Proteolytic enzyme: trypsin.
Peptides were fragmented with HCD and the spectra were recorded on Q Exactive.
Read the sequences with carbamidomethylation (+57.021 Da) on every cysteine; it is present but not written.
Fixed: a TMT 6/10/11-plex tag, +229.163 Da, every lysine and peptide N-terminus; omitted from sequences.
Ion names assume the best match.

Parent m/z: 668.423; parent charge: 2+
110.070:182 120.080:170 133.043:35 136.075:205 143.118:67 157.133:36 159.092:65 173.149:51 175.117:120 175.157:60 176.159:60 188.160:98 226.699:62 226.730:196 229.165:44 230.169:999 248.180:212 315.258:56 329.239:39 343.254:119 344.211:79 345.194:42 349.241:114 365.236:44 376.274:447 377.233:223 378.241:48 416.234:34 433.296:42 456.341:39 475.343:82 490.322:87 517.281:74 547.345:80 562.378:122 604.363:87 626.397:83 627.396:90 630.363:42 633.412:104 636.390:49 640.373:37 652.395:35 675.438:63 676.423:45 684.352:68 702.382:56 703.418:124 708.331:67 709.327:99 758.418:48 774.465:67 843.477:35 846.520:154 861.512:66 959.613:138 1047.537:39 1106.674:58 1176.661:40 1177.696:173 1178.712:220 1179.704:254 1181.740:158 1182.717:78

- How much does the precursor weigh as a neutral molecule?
  Multiplying (m/z − 1.00728) by 2 gives a neutral mass of 1334.831 Da.

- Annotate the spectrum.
  376.274 -> y1 +K, 475.343 -> y2 +V, 562.378 -> y3 +S, 633.412 -> y4 +A, 846.520 -> y7 +GGV, 959.613 -> y8 +L, 377.233 -> b1 +F, 490.322 -> b2 +L, 547.345 -> b3 +G, 604.363 -> b4 +G, 703.418 -> b5 +V, 774.465 -> b6 +A, 861.512 -> b7 +S, 843.477 -> b7-H2O, 349.241 -> a1, 675.438 -> a5, 120.080 -> immonium F, 230.169 -> whole tag, 378.241 -> b1 13C

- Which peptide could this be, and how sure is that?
  FLGGVASVK
P(correct): 0.99
Competing matches: none close

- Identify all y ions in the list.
  y1, y2, y3, y4, y7 and y8.